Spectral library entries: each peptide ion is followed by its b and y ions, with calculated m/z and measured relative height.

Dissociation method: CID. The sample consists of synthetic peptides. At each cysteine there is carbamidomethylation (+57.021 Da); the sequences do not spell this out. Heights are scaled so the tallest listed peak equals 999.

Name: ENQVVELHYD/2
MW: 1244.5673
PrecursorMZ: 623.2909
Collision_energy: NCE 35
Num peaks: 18
244.09 20 b2
297.11 60 y2
372.15 60 b3
434.17 320 y3
437.72 20 y7^2
471.22 110 b4
501.75 50 y8^2
547.25 300 y4
556.77 40 b9^2
558.77 80 y9^2
570.29 160 b5
676.29 999 y5
699.33 60 b6
775.36 749 y6
812.41 80 b7
874.43 230 y7
949.47 40 b8
1002.49 50 y8

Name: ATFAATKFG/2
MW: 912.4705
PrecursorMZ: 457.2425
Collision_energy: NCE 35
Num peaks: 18
173.09 150 b2
223.11 639 y2
297.67 10 y6^2
320.16 120 b3
346.19 120 b7^2
351.20 200 y3
371.20 769 y7^2
391.20 410 b4
419.73 569 b8^2
421.72 60 y8^2
452.25 20 y4
462.23 80 b5
523.29 789 y5
563.28 230 b6
594.32 559 y6
691.38 999 b7
741.39 559 y7
838.45 70 b8

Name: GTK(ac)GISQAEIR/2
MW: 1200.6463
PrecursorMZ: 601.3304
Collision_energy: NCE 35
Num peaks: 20
175.12 30 y1
288.20 160 y2
329.18 70 b3
386.20 70 b4
417.25 220 y3
437.24 10 y8^2
488.28 220 y4
499.29 300 b5
522.30 639 y9^2
572.82 30 y10^2
586.32 70 b6
616.34 140 y5
703.37 999 y6
714.38 80 b7
785.42 60 b8
816.46 150 y7
873.48 629 y8
914.46 100 b9
1027.54 130 b10
1043.58 20 y9

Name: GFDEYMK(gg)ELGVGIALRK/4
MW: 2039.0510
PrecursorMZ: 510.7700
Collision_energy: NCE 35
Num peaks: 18
205.10 30 b2
320.12 10 b3
407.27 100 y8^2
433.27 130 y11^3
463.81 70 y9^2
476.95 70 y12^3
487.34 10 y4
493.21 40 b7^2
528.33 100 y10^2
531.30 90 y13^3
574.32 60 y14^3
600.42 30 y5
612.23 10 b5
612.66 999 y15^3
614.27 20 b9^2
649.40 10 y11^2
743.27 20 b6
796.45 20 y13^2

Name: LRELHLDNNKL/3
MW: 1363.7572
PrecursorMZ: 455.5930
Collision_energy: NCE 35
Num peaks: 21
260.20 31 y2
270.19 62 b2
302.16 62 y5^2
325.19 999 b5^2
358.70 187 y6^2
381.73 437 b6^2
399.24 562 b3
427.23 312 y7^2
439.25 562 b7^2
483.77 406 y8^2
488.28 187 y4
496.27 437 b8^2
512.32 344 b4
553.29 500 b9^2
603.31 437 y5
617.34 500 b10^2
626.34 312 y10^2
649.38 437 b5
716.39 437 y6
762.46 94 b6
877.49 31 b7

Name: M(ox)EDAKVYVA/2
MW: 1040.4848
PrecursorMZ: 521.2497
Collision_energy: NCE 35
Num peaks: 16
189.12 60 y2
277.09 50 b2
352.19 20 y3
392.11 40 b3
427.19 200 b7^2
451.26 10 y4
463.15 929 b4
476.73 999 b8^2
579.35 40 y5
591.24 30 b5
650.39 50 y6
690.31 100 b6
765.41 130 y7
853.38 310 b7
894.46 10 y8
952.44 80 b8

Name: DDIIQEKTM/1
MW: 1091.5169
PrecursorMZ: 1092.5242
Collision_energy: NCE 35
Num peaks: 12
344.15 80 b3
379.20 60 y3
457.23 80 b4
508.24 80 y4
585.29 80 b5
636.30 100 y5
714.33 430 b6
749.39 90 y6
842.43 120 b7
862.47 310 y7
943.47 999 b8
977.50 160 y8

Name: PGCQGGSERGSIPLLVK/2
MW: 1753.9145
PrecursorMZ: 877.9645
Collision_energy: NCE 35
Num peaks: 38
315.11 10 b3
359.27 40 y3
443.17 20 b4
465.20 10 b9^2
491.82 10 y9^2
537.23 50 b11^2
556.35 20 y10^2
557.21 20 b6
569.40 320 y5
593.77 110 b12^2
599.86 10 y11^2
628.37 40 y12^2
642.29 120 b13^2
644.25 20 b7
656.88 10 y13^2
682.49 30 y6
698.84 440 b14^2
720.91 20 y14^2
755.38 629 b15^2
769.52 30 y7
773.29 30 b8
800.93 50 y15^2
804.91 360 b16^2
826.54 50 y8
829.44 40 y16^2
929.39 60 b9
982.64 90 y9
986.41 30 b10
1073.44 70 b11
1186.53 999 b12
1198.72 10 y11
1255.74 30 y12
1283.58 20 b13
1312.76 50 y13
1396.66 130 b14
1440.82 10 y14
1509.75 160 b15
1608.82 70 b16

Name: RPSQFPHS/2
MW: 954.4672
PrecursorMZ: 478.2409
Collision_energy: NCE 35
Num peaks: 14
235.13 70 b4^2
243.11 40 y2
254.16 40 b2
308.66 10 b5^2
340.16 120 y3
341.19 20 b3
357.19 80 b6^2
400.19 90 y7^2
425.72 769 b7^2
469.25 999 b4
616.32 420 b5
702.32 20 y6
713.37 70 b6
799.37 30 y7

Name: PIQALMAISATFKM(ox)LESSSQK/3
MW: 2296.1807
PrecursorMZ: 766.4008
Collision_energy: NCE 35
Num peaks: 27
339.20 80 b3
410.24 60 b4
523.32 50 b5
527.27 10 y9^2
536.27 50 y5
600.80 10 y10^2
651.32 20 y11^2
654.36 60 b6
665.31 20 y6
686.89 30 b13^2
725.40 40 b7
730.36 70 y13^2
778.39 20 y7
786.90 80 y14^2
822.42 170 y15^2
838.49 20 b8
881.47 20 b16^2
887.94 340 y16^2
924.98 20 b17^2
925.52 50 b9
944.48 260 y17^2
980.00 440 y18^2
1012.02 130 b19^2
1044.03 999 y19^2
1053.52 10 y9
1100.57 80 y20^2
1301.64 10 y11

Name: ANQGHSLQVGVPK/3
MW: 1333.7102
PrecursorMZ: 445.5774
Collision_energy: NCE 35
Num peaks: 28
147.11 31 y1
186.09 184 b2
200.63 15 y4^2
244.17 184 y2
250.17 108 y5^2
298.13 31 b6^2
314.15 154 b3
343.23 108 y3
354.67 215 b7^2
371.17 46 b4
400.26 768 y4
414.25 108 y8^2
418.70 507 b8^2
468.24 246 b9^2
482.78 92 y9^2
496.75 108 b10^2
499.32 692 y5
508.23 31 b5
511.29 507 y10^2
546.28 292 b11^2
575.32 999 y11^2
594.81 61 b12^2
595.26 61 b6
627.38 338 y6
632.34 277 y12^2
708.34 61 b7
827.50 31 y8
836.40 61 b8

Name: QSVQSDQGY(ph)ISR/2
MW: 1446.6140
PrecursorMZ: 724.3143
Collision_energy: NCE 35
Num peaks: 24
216.10 20 b2
262.15 180 y2
315.17 90 b3
375.24 430 y3
443.22 60 b4
459.69 20 y7^2
503.21 10 y8^2
530.26 10 b5
567.23 480 y9^2
616.77 180 y10^2
618.26 110 y4
645.28 100 b6
660.29 50 y11^2
675.29 539 y5
773.34 30 b7
803.34 90 y6
918.37 360 y7
1005.40 999 y8
1073.39 50 b9
1133.46 50 y9
1186.48 40 b10
1232.53 80 y10
1273.51 10 b11
1319.56 10 y11

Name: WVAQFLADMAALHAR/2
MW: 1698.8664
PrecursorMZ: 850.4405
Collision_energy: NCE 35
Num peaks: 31
246.16 20 y2
286.15 40 b2
357.19 30 b3
383.21 170 y3
485.25 30 b4
496.30 220 y4
567.34 220 y5
608.32 40 y11^2
632.32 90 b5
638.37 310 y6
672.35 110 y12^2
707.87 619 y13^2
727.87 70 b13^2
745.40 100 b6
757.40 999 y14^2
763.38 20 b14^2
769.41 470 y7
816.44 70 b7
884.44 360 y8
931.47 170 b8
955.48 579 y9
1062.51 90 b9
1068.56 460 y10
1133.54 90 b10
1204.58 100 b11
1215.63 310 y11
1317.67 100 b12
1343.69 60 y12
1414.73 140 y13
1454.72 90 b13
1525.76 60 b14

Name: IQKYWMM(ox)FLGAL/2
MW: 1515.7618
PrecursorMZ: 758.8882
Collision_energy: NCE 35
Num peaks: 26
242.15 227 b2
260.16 79 y3
370.24 148 b3
373.24 148 y4
425.72 45 b6^2
499.24 23 b7^2
520.31 238 y5
533.31 318 b4
572.77 295 b8^2
629.31 556 b9^2
638.32 68 y10^2
657.82 500 b10^2
667.35 488 y6
693.34 999 b11^2
702.35 340 y11^2
719.39 613 b5
798.39 375 y7
850.43 329 b6
984.47 261 y8
997.46 511 b7
1144.53 488 b8
1147.53 386 y9
1257.62 783 b9
1275.63 579 y10
1314.64 91 b10
1385.67 11 b11